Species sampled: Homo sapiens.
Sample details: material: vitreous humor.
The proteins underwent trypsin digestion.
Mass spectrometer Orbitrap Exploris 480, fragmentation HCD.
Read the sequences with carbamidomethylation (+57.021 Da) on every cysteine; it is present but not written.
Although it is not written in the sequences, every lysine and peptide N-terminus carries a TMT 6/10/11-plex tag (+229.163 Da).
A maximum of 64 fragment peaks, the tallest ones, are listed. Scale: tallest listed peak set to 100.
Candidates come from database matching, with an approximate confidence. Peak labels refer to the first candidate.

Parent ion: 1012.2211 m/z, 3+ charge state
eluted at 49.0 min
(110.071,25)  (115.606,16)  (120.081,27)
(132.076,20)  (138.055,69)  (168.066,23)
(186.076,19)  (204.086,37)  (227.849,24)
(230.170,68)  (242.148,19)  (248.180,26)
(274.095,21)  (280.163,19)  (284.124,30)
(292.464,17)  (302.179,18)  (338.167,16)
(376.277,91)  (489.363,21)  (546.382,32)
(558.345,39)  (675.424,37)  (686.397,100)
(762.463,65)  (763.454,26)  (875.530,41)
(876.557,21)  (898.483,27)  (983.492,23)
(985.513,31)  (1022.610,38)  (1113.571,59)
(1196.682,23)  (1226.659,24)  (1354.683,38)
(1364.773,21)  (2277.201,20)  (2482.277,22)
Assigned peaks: 120.08 = Imm-F, 230.17 = intact tag, 376.28 = y1, 489.36 = y2, 546.38 = y3, 558.35 = b3, 675.42 = y4, 686.40 = b4, 762.46 = y5, 875.53 = y6, 898.48 = b6, 985.51 = b7, 1022.61 = y7, 1113.57 = b8, 1226.66 = b9, 1364.77 = y11
Top hit: TLNQPDSQLQLTTGN(deam)GLFLSEGLK as its M+1 isotope (strong)
PTMs: deamidation on N15 | Explained intensity: 56% | Source protein: Alpha-1-antitrypsin (SERPINA1, P01009) | Observed mass: 3033.641 Da (M+1 peak)